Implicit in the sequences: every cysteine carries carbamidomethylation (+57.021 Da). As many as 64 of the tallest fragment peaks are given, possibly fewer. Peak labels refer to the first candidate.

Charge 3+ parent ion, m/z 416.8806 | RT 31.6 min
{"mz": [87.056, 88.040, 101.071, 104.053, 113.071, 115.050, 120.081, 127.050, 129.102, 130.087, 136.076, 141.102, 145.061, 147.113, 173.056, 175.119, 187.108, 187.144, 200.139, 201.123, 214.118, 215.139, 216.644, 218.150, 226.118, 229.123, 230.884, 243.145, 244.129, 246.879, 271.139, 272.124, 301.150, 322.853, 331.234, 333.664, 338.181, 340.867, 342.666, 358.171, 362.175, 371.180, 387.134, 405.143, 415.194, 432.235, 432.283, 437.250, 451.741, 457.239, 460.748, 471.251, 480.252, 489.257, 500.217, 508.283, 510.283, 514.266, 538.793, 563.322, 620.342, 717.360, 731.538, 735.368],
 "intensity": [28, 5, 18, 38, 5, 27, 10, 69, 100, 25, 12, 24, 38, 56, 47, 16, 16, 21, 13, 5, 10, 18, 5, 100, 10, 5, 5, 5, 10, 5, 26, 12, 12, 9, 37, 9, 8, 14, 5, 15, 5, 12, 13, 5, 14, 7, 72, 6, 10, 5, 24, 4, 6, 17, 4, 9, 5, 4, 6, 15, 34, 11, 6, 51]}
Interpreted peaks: 88.040 -> D immonium, 104.053 -> M immonium, 129.102 -> y1-H2O, 130.087 -> y1-NH3, 145.061 -> a2, 147.113 -> y1, 173.056 -> b2, 187.144 -> internal-TI-CO, 200.139 -> y2-H2O, 201.123 -> y2-NH3, 215.139 -> internal-TI, 216.644 -> y4^2, 218.150 -> y2, 244.129 -> a3, 272.124 -> b3, 331.234 -> y3, 358.171 -> internal-K[GG]D, 405.143 -> internal-DGMT, 415.194 -> internal-K[GG]DG, 432.283 -> y4, 457.239 -> internal-DVK[GG], 480.252 -> y8-H2O^2, 489.257 -> y8^2, 514.266 -> b4, 538.793 -> y9^2, 563.322 -> y5, 620.342 -> y6, 717.360 -> y7-H2O, 735.368 -> y7
First choice: GDVK[GG]DGMTIAK
Match probability: 99%
Molecular formula: C51H89N15O19S
Precursor error: +1.6 ppm
Bond coverage: 9 of 10
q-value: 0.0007
Source protein: Aldehyde dehydrogenase, mitochondrial (Aldh2, P47738)
Organism: Mus musculus
Observed mass: 1247.620 Da
Specificity: one end was not made by the enzyme

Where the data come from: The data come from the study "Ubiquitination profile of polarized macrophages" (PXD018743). The sample material stems from Mus musculus. Recorded for this sample: material: macrophages; treatment: vehicle (PBS); extract: K-ε-GG ubiquitin remnant peptide enrichment. Digest: trypsin. Spectra from Q Exactive, fragmentation method HCD.